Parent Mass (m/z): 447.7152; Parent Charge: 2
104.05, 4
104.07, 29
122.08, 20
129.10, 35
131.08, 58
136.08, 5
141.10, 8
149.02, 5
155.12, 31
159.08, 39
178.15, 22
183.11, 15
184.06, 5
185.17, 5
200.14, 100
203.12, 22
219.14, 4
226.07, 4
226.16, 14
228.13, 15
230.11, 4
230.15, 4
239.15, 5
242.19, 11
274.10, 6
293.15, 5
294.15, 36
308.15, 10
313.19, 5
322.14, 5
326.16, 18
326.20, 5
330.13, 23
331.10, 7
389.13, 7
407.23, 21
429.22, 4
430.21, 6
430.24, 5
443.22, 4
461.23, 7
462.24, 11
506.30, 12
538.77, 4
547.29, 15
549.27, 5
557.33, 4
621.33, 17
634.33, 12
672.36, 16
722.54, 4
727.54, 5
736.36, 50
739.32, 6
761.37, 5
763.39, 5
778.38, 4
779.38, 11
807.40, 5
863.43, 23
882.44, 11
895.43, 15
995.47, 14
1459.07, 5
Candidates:
* SADDVIKM(ox) | almost certain
Monoisotopic mass: 893.4164 Da; Mass error: -0.7 ppm; Backbone bonds with an ion: 6 of 7; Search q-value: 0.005; Organism: Homo sapiens; Precursor neutral mass: 893.416 Da; Order not shown by the fragments: K7-M8
Labelled peaks: immonium M at 104.05, a2 at 131.08, b2 at 159.08, y2-CH4SO at 230.15, b3 at 274.10, y2 at 294.15, DDV internal at 330.13, b4 at 389.13, y3 at 407.23, DDVI internal at 443.22, y4 at 506.30, y5-CH4SO at 557.33, y5 at 621.33, y6-CH4SO at 672.36, y6 at 736.36, y7 at 807.40

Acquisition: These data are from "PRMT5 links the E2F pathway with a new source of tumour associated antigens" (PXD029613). Species sampled: Homo sapiens. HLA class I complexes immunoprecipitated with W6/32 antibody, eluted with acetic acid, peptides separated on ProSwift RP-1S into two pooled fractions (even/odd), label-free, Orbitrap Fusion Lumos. Sample conditions: strain: HCT116; material: colon cancer cells. There was no protease digestion in this experiment. Instrument for these spectra: Orbitrap Fusion Lumos.